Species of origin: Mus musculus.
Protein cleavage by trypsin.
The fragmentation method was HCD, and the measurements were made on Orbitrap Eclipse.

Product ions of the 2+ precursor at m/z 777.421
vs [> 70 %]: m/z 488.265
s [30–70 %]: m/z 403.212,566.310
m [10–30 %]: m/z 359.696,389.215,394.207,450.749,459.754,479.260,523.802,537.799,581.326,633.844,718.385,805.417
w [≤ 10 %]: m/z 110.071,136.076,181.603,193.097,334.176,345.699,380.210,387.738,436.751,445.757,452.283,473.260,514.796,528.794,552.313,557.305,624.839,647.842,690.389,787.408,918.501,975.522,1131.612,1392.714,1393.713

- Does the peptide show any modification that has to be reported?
  Yes; a TMTpro tag on the N-terminus.

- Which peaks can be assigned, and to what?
  b1 +(+304.21)-F (452.283); b2 +E (581.326); b3 +H (718.385); b4 +S (805.417); b5 +L (918.501); b6 +G (975.522); b6(2+) (488.265); b7(2+) +V (537.799); b8 +G (1131.612); b8(2+) (566.310); b9(2+) +Y (647.842); b4-H2O (787.408); b6-H2O(2+) (479.260); b7-H2O(2+) (528.794); b8-H2O(2+) (557.305); a3 (690.389); internal GYL (334.176); imm H (110.071); imm Y (136.076)

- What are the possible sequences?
    (+304.21)-FEHSLGVGYLAG: confident

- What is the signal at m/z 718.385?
  m/z 718.385, ion b3, the first 3 residues (FEH), charge 1+.